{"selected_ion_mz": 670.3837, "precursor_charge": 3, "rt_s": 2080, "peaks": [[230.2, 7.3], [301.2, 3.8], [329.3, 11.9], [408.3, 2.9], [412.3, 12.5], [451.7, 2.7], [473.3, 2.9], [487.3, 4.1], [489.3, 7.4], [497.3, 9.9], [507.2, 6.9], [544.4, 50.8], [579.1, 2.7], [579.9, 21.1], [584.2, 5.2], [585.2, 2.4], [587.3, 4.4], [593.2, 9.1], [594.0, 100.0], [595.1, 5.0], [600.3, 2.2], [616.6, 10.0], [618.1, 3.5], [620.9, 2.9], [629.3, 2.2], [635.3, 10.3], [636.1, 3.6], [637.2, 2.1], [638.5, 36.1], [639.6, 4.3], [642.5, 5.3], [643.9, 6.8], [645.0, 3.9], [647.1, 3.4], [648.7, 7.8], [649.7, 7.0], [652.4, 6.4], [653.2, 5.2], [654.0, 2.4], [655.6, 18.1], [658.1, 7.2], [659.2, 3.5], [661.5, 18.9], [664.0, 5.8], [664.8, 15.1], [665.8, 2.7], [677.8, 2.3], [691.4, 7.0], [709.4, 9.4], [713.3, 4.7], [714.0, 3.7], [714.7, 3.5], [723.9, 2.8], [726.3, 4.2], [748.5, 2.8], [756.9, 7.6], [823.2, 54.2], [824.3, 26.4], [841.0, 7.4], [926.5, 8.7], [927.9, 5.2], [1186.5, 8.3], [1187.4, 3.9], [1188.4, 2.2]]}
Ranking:
1) [TMT6plex]-K[TMT6plex]PMSANVPAASPAPGR (very strong)
Modified residues: a TMT 6/10/11-plex tag on the N-terminus and a TMT 6/10/11-plex tag on K1
Precursor error: -0.0 ppm
Bonds covered: 7 of 15
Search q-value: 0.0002
Protein's organism: Mus musculus
Measured neutral mass: 2008.129 Da
Interpreted peaks:
y3: 329.3
y9^2: 412.3
y5: 497.3
b6^2: 544.4
b1: 587.3
b7^2: 594.0
y7-NH3: 638.5
y7-NH3+i: 639.6
b8^2: 642.5
y7: 655.6
prec-H2O^3: 664.8
y8-NH3: 709.4
y9: 823.2
y9+i: 824.3
b7: 1186.5
b7+i: 1187.4

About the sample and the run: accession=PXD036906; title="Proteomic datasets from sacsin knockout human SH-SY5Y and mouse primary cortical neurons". Organism of origin: Mus musculus. Digestion enzyme: trypsin. Note that fragmentation was by CID. Low-resolution MS/MS; allow 0.5 m/z on fragment masses.